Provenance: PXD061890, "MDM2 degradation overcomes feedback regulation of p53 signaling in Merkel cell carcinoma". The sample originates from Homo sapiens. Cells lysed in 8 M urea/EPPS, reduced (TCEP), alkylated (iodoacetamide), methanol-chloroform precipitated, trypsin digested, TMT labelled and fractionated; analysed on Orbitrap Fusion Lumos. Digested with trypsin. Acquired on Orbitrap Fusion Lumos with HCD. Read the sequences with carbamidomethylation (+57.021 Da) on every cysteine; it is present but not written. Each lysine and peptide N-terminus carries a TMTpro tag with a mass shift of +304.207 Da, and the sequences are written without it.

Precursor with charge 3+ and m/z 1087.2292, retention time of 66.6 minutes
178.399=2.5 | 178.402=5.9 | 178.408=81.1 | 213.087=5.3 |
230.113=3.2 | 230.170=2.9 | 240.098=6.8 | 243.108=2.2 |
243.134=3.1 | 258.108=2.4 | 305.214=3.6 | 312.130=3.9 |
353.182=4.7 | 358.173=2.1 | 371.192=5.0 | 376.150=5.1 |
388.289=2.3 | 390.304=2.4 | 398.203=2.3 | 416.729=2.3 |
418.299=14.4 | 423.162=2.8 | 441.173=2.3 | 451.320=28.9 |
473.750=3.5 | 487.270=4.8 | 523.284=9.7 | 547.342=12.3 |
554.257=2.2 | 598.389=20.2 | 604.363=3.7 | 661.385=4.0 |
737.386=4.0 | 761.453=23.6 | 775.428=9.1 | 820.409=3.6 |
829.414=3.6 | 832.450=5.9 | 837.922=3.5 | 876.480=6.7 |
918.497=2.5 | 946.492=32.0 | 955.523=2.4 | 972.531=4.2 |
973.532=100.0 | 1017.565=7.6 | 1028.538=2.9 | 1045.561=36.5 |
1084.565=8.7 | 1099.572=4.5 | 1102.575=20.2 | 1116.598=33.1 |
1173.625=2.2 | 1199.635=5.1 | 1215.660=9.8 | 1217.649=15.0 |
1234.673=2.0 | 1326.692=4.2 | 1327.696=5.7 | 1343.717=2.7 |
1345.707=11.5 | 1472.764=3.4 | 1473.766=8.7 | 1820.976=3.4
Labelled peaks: 451.320 -> y1+, 598.389 -> y2+, 761.453 -> y3+, 876.480 -> y4+, 973.532 -> y5+, 487.270 -> y5++, 1102.575 -> y6+, 1215.660 -> y7+, 1343.717 -> y8+, 1472.764 -> y9+, 418.299 -> b1+, 547.342 -> b2+, 604.363 -> b3+, 661.385 -> b4+, 775.428 -> b5+, 832.450 -> b6+, 946.492 -> b7+, 1045.561 -> b8+, 1116.598 -> b9+, 1217.649 -> b10+, 1345.707 -> b11+, 1473.766 -> b12+, 955.523 -> y5-H2O+, 1084.565 -> y6-H2O+, 1326.692 -> y8-NH3+, 1028.538 -> b8-NH3+, 1099.572 -> b9-NH3+, 1199.635 -> b10-H2O+, 1327.696 -> b11-H2O+, 390.304 -> a1+, 918.497 -> a7+, 1017.565 -> a8+, 213.087 -> PD internal, 230.113 -> TQ internal, 240.098 -> EQ-H2O internal, 243.108 -> QN internal, 243.134 -> LE internal, 258.108 -> EQ internal, 353.182 -> LEQ-H2O internal, 358.173 -> TQQ internal, 371.192 -> LEQ internal, 376.150 -> PDY internal, 305.214 -> whole tag
Proposed sequence: IEGGNGNVATQQNSLEQLEPDYFK
How sure: very strong, 99%
Other candidates: none
Modified residues: only the fixed ones; Molecular formula: C130[13C]14H225N33[15N]4O48; Calculated monoisotopic mass: 3258.6654 Da; Mass error: +0.1 ppm; Explained intensity: 77%; Backbone bonds with an ion: 21 of 23; Source protein: Receptor-binding cancer antigen expressed on SiSo cells (EBAG9, O00559); Residues the ladder does not order: N13-L15